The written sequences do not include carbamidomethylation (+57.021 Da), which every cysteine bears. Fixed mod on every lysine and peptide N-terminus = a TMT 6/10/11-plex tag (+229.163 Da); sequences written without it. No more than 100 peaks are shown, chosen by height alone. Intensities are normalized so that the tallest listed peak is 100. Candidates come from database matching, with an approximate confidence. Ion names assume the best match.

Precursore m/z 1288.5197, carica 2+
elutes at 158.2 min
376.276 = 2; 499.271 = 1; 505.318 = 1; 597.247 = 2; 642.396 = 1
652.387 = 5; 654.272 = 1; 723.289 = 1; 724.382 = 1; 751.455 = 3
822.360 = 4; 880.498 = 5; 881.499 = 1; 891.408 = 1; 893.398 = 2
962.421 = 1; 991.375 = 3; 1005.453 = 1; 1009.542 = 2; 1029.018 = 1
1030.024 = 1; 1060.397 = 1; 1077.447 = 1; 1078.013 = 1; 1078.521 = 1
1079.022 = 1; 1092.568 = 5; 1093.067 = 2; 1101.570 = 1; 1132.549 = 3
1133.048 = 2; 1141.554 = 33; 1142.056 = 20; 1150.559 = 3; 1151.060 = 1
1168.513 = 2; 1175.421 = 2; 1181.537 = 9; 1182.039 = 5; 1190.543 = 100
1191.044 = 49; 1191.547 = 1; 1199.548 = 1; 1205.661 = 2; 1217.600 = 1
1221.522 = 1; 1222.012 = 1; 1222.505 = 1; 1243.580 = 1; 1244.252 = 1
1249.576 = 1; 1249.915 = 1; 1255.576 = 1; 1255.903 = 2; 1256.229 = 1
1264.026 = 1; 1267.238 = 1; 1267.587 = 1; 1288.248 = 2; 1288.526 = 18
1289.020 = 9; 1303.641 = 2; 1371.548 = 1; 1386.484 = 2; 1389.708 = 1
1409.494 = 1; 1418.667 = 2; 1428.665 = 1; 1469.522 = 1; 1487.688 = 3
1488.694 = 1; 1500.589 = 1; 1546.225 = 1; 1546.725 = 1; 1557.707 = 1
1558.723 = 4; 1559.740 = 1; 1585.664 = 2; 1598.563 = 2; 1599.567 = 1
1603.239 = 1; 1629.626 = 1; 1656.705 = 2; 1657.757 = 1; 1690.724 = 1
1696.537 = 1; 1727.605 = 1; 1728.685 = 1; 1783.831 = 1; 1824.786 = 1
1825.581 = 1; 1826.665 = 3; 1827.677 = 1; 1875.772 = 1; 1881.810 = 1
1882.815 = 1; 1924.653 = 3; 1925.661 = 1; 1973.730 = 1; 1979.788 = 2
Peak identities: 376.28 is y(1); 505.32 is y(2); 652.39 is y(3); 751.46 is y(4); 880.50 is y(5); 1009.54 is y(6); 1303.64 is y(8); 1418.67 is y(9); 1585.66 is y(10); 1656.71 is y(11); 1979.79 is y(14); 597.25 is b(3); 654.27 is b(4); 991.38 is b(7); 1386.48 is b(10); 1696.54 is b(12); 1825.58 is b(13); 1924.65 is b(14); 1092.57 is y(7)-98; 1205.66 is y(8)-98; 1487.69 is y(10)-98; 1558.72 is y(11)-98; 1824.79 is y(13)-98; 1881.81 is y(14)-98; 499.27 is b(3)-98; 723.29 is b(5)-98; 822.36 is b(6)-98; 893.40 is b(7)-98; 1060.40 is b(8)-98; 1175.42 is b(9)-98; 1469.52 is b(11)-98; 1598.56 is b(12)-98; 1727.61 is b(13)-98; 1826.67 is b(14)-98; 1973.73 is b(15)-98; 1288.53 is precursor^2; 881.50 is y(5)+i; 1289.02 is precursor^2+i; 1488.69 is y(10)-98+i; 1559.74 is y(11)-98+i; 1599.57 is b(12)-98+i; 1827.68 is b(14)-98+i; 1882.82 is y(14)-98+i; 1925.66 is b(14)+i
Suggested sequence: S[+79.9663]AEGS[+79.9663]VAS[+79.9663]DIT[+79.9663]EEVFEK [very strong, 98%]
Chemical formula: C92[13C]8H164N20[15N]2O48P4; Theoretical neutral mass: 2575.0228 Da; Backbone bonds with an ion: 13 of 16; Residues the ladder does not order: S1-E3, S5-V6

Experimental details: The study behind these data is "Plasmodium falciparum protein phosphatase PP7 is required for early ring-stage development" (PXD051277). The origin of the sample is Plasmodium falciparum 3D7. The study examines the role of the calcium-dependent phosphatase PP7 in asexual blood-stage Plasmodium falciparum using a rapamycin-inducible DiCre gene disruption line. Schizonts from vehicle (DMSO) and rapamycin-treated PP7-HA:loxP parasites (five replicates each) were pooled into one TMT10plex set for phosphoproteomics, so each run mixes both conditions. Sample details: strain: 3D7 DiCre PP7-HA:loxP; material: schizonts (saponin-lysed parasite pellet); medium: RPMI 1640 with Albumax II in human erythrocytes; extract: SMOAC phosphopeptide enrichment, basic reversed-phase fractionation; tmt channels: vehicle (DMSO) vs rapamycin-induced PP7 disruption, 5 each; fraction: fraction 4. The digesting enzyme was trypsin. MS/MS on Orbitrap Eclipse, fragmentation by CID.